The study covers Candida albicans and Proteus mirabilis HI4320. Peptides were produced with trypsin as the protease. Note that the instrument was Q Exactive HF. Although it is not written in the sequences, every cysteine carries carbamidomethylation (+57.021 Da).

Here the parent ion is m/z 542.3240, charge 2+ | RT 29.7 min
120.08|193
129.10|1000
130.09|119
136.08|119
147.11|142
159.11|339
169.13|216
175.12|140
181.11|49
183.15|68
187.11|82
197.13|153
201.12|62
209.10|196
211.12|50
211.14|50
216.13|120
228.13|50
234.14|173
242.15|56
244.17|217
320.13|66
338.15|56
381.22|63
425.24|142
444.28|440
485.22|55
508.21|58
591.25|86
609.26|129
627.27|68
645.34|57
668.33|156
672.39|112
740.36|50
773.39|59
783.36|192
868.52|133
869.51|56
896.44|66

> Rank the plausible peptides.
{"SKPVLDPLSK": "high, 99%"}

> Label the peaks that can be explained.
y1-H2O 129.10; y1-NH3 130.09; y1 147.11; b2 216.13; y2 234.14; internal-PVLD 425.24; y4 444.28; y6 672.39; y8 868.52